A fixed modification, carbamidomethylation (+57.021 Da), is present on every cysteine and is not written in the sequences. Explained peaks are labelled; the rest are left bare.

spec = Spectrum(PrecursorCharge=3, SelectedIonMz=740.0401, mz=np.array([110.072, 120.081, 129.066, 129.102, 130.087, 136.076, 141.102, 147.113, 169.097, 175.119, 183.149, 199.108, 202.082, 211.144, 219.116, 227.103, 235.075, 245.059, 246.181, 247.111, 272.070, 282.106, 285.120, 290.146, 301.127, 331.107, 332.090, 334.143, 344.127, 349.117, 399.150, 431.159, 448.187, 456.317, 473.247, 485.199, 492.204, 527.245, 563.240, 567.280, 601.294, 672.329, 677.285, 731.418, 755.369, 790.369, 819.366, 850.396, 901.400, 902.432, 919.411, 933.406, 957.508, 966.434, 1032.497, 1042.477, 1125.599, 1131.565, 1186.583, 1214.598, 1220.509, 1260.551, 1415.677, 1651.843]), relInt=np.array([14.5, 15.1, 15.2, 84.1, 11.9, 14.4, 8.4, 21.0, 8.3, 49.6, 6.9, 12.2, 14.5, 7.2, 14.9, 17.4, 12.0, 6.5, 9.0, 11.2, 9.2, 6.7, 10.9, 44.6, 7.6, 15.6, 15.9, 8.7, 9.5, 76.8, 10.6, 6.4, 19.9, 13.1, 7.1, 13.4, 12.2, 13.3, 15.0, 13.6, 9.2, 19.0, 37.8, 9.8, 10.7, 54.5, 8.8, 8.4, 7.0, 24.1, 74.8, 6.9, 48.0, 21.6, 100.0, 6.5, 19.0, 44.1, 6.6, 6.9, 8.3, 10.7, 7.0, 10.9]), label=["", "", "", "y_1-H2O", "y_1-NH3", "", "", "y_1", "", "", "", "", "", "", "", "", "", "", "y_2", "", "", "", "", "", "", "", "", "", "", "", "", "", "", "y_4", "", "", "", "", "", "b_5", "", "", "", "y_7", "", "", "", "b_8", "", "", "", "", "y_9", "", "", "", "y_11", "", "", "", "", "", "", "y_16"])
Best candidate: (-17.03)-QTKPEPADDKPAPEMGSPLVK (0.90)
Formula: C97H156N24O33S | Monoisotopic mass: 2217.0987 Da | Precursor error: -0.1 ppm | Matched intensity: 20% | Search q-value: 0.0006 | Neutral mass: 2217.098 Da | Stretches of unproven order: Q1-E5, P6-D8, D9-K10, P11-A12, P13-E14, M15-S17, P18-L19

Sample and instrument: Species listed for the study: Spodoptera frugiperda and Trichoplusia ni. Sample details: strain: Sf21; material: cells; extract: tryptic peptides, high pH reversed-phase prefractionated; method: MaxQuant Andromeda peak list, HCD FTMS. Proteolytic enzyme: trypsin. Fragment m/z values are singly charged equivalents where a charge could be assigned, and as recorded otherwise.